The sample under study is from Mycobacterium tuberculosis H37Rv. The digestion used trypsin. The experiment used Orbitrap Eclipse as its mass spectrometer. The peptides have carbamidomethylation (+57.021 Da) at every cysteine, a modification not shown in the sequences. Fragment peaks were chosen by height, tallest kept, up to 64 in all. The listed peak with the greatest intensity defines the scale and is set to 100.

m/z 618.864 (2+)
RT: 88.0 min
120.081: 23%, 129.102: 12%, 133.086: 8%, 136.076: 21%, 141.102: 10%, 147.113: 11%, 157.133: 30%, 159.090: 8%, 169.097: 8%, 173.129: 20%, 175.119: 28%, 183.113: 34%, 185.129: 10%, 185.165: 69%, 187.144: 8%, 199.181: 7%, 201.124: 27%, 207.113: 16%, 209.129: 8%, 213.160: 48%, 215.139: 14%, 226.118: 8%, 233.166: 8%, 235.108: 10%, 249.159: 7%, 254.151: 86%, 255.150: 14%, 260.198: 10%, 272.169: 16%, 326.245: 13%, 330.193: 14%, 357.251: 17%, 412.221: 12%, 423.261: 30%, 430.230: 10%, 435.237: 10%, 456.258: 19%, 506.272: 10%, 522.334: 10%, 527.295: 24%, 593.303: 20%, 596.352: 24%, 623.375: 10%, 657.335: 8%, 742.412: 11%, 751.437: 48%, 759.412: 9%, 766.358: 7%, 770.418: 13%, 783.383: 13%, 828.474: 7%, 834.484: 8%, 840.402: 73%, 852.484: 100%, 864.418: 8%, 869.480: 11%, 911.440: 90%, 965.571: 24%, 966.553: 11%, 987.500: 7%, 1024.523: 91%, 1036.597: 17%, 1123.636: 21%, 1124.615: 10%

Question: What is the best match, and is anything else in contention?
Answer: LSAITGATVYLK (prob. 0.99)

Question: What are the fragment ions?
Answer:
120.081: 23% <unknown>, 129.102: 12% <y_1-H2O>, 133.086: 8% <unknown>, 136.076: 21% <Imm-Y>, 141.102: 10% <unknown>, 147.113: 11% <y_1>, 157.133: 30% <unknown>, 159.090: 8% <unknown>, 169.097: 8% <unknown>, 173.129: 20% <a_2>, 175.119: 28% <unknown>, 183.113: 34% <b_2-H2O>, 185.129: 10% <unknown>, 185.165: 69% <unknown>, 187.144: 8% <unknown>, 199.181: 7% <unknown>, 201.124: 27% <b_2>, 207.113: 16% <unknown>, 209.129: 8% <unknown>, 213.160: 48% <unknown>, 215.139: 14% <unknown>, 226.118: 8% <unknown>, 233.166: 8% <unknown>, 235.108: 10% <unknown>, 249.159: 7% <unknown>, 254.151: 86% <b_3-H2O>, 255.150: 14% <unknown>, 260.198: 10% <y_2>, 272.169: 16% <unknown>, 326.245: 13% <unknown>, 330.193: 14% <unknown>, 357.251: 17% <unknown>, 412.221: 12% <unknown>, 423.261: 30% <y_3>, 430.230: 10% <unknown>, 435.237: 10% <unknown>, 456.258: 19% <unknown>, 506.272: 10% <unknown>, 522.334: 10% <y_4>, 527.295: 24% <unknown>, 593.303: 20% <unknown>, 596.352: 24% <unknown>, 623.375: 10% <y_5>, 657.335: 8% <unknown>, 742.412: 11% <unknown>, 751.437: 48% <y_7>, 759.412: 9% <unknown>, 766.358: 7% <unknown>, 770.418: 13% <unknown>, 783.383: 13% <unknown>, 828.474: 7% <unknown>, 834.484: 8% <unknown>, 840.402: 73% <unknown>, 852.484: 100% <y_8>, 864.418: 8% <unknown>, 869.480: 11% <unknown>, 911.440: 90% <unknown>, 965.571: 24% <y_9>, 966.553: 11% <unknown>, 987.500: 7% <unknown>, 1024.523: 91% <unknown>, 1036.597: 17% <y_10>, 1123.636: 21% <y_11>, 1124.615: 10% <unknown>

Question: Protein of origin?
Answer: L-threonine dehydratase biosynthetic IlvA (ilvA, P9WG95), residues 44 to 55.